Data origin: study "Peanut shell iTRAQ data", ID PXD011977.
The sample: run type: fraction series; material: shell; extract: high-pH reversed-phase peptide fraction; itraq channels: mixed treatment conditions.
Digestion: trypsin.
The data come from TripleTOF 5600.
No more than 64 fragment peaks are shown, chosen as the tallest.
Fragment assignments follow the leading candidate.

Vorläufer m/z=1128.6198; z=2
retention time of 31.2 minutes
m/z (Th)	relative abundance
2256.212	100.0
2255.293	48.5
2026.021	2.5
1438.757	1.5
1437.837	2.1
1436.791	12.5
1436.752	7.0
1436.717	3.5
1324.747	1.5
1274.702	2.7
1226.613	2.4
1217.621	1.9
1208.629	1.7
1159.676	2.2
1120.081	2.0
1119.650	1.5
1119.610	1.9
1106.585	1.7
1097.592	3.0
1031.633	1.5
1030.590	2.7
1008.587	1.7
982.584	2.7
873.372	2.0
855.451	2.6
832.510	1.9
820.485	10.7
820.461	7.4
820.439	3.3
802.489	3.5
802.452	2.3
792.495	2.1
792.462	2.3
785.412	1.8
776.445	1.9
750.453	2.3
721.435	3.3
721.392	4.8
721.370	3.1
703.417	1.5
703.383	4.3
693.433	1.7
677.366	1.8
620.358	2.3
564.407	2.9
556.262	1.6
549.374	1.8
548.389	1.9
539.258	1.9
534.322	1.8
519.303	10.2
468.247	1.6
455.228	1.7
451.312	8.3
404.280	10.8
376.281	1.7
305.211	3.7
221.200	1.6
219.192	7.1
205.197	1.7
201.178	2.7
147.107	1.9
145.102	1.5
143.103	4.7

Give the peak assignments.
305.211 intact tag | 376.281 a1 | 404.280 b1 | 451.312 y1 | 519.303 b2 | 564.407 y2 | 620.358 b3 | 693.433 y3 | 703.383 b4-H2O | 721.392 b4 | 750.453 y4 | 802.452 b5-H2O | 820.461 b5 | 1030.590 b7 | 1097.592 y7 | 1119.610 parent-H2O^2 | 1120.081 parent-NH3^2 | 1208.629 y8-H2O | 1226.613 y8 | 1274.702 b9 | 1436.752 y10 | 2256.212 parent

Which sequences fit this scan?
(+304.21)-VDTTVPIEDTMGELK(+304.21), secure

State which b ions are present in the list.
b1, b2, b3, b4, b5, b7 and b9.

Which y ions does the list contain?
y1, y2, y3, y4, y7, y8 and y10.